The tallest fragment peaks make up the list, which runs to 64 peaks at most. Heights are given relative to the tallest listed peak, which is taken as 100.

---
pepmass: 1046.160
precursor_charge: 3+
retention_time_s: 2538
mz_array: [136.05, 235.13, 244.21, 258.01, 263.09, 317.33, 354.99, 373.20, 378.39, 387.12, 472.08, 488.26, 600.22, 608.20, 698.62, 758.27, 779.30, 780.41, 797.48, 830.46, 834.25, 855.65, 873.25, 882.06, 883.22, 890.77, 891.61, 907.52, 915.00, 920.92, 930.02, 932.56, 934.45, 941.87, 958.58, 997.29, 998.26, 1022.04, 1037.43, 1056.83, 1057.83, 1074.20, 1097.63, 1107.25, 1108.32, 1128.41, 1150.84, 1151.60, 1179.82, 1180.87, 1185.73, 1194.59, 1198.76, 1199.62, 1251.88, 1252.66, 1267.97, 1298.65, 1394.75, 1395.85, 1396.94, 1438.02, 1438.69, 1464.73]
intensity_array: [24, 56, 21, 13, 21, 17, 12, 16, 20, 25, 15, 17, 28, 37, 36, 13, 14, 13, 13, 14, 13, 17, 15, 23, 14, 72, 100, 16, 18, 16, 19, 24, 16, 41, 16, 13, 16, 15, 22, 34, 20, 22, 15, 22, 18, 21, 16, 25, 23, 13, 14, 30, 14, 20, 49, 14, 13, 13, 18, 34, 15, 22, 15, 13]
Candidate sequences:
- YVDQEDSSTTETPC(cam)EPVTEIVRPADGLK - 99%
Modified residues: carbamidomethylation on C14; Share of listed intensity explained: 39%; Cleavages seen: 14 of 27; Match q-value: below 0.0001; Order not shown by the fragments: Y1-V2, D3-E5, T10-E11, P13-E15, P16-V17, E19-I20, V21-R22, P23-D25, G26-K28
Interpreted peaks: 136.05 (imm. Y) | 235.13 (a2) | 263.09 (b2) | 317.33 (y3) | 488.26 (b4-18) | 600.22 (y6) | 855.65 (y8) | 882.06 (y16-18(2+)) | 890.77 (y16(2+)) | 932.56 (y17-18(2+)) | 941.87 (y17(2+)) | 1056.83 (y19(2+)) | 1097.63 (y10) | 1107.25 (y20(2+)) | 1150.84 (y21(2+)) | 1194.59 (y22(2+)) | 1198.76 (y11) | 1251.88 (y23(2+)) | 1394.75 (y13) | 1438.02 (y26(2+))

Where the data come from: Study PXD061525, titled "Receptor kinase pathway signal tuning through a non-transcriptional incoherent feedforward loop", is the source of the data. The biological source of the sample is Arabidopsis thaliana. Experimental condition: treatment: CLE45 peptide; material: roots; dose: 20 nM; time: 3 h treatment; extract: anti-GFP immunoprecipitate, gel lane 15-250 kDa. Digest: trypsin. Tandem mass spectra were obtained on Orbitrap Fusion. Expect fragment mass errors of up to 0.5 m/z.